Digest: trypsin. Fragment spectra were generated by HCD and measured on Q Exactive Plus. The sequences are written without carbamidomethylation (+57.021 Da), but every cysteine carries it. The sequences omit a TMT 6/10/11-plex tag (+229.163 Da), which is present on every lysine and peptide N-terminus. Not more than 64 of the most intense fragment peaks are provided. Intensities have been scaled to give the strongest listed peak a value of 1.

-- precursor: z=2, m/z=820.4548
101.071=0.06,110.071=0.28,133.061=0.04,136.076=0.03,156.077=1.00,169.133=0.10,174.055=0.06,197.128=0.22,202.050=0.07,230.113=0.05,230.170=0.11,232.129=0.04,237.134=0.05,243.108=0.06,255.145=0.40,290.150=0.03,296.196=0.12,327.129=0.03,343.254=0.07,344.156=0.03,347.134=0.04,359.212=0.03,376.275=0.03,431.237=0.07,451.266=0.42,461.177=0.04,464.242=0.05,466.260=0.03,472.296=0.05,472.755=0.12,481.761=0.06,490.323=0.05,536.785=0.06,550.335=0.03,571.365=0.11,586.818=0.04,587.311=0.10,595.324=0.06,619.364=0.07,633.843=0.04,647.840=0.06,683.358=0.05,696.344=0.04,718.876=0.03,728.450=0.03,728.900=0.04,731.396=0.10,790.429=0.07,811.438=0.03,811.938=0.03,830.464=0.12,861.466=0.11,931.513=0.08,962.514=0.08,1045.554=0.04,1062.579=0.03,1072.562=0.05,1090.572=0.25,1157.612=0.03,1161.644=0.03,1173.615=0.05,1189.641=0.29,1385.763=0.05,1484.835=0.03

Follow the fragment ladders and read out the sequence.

The precursor sits at m/z 820.4548 with charge 2+, so the neutral mass is 1638.895 Da.

Reading from the C-terminal end, the y series starts at water plus a proton (19.018):
y1 156.077: +137.059 = H
y2 255.145: +99.068 = V
y4 451.266: +196.121 = a gap that may be P + V (this step gives no order)
y5 550.335: +99.069 = V
What is left from the last y ion to MH+: 1089.57 = residues left unassigned

b series, read from the N-terminus, starting from a proton (1.007):
b1 343.254: +342.247 = L/I with the terminal +229.16
b2 490.323: +147.069 = F
b3 619.364: +129.041 = E
b5 790.429: +171.065 = a gap that may be G + N (this step gives no order)
b6 861.466: +71.037 = A
b7 962.514: +101.048 = T
b8 1090.572: +128.058 = Q
b9 1189.641: +99.069 = V
b11 1385.763: +196.122 = a gap that may be P + V (this step gives no order)
b12 1484.835: +99.072 = V
Between the last b ion and the whole peptide (MH+ - H2O): 137.06 = H

From these steps alone: LFE[171.065]ATQV[196.122]VH. L is written for L/I.

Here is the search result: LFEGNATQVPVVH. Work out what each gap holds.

GN accounts for the 171.065 gap (calc. 171.064).
PV accounts for the 196.122 gap (calc. 196.121).
Calculated mass 1638.893 Da; observed 1638.895 Da.

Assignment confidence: near certain
Ions assigned:
mz,ion
101.071,imm(Q)
110.071,imm(H)
156.077,y1
169.133,int VP-CO
197.128,int VP
230.113,int TQ
230.170,tag ion
237.134,y2-H2O
243.108,int GNA
255.145,y2
296.196,int VPV
343.254,b1
344.156,int GNAT
451.266,y4
490.323,b2
550.335,y5
619.364,b3
790.429,b5
811.938,precursor-NH3²⁺
861.466,b6
962.514,b7
1062.579,a8
1072.562,b8-H2O
1090.572,b8
1161.644,a9
1189.641,b9
1385.763,b11
1484.835,b12